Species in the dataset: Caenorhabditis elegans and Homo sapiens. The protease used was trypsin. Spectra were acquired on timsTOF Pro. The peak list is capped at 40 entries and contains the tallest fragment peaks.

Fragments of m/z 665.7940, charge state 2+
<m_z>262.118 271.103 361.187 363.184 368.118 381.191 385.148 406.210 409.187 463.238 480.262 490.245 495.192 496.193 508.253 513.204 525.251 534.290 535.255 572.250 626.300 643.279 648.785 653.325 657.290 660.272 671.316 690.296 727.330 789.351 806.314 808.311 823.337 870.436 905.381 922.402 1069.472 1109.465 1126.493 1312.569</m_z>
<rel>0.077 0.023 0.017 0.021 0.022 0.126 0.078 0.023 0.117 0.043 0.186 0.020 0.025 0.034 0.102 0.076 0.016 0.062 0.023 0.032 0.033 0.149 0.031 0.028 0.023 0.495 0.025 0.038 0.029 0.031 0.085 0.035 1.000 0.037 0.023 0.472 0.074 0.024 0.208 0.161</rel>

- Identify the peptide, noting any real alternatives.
  GFGFVYFQNHD (99%)

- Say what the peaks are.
  262.118	b3
271.103	y2
368.118	y3-NH3
381.191	a4
385.148	y3
409.187	b4
480.262	a5
490.245	b5-H2O
495.192	y4-H2O
508.253	b5
513.204	y4
660.272	y5
671.316	b6
806.314	y6-NH3
823.337	y6
905.381	y7-NH3
922.402	y7
1069.472	y8
1109.465	y9-NH3
1126.493	y9

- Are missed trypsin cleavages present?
  No, none.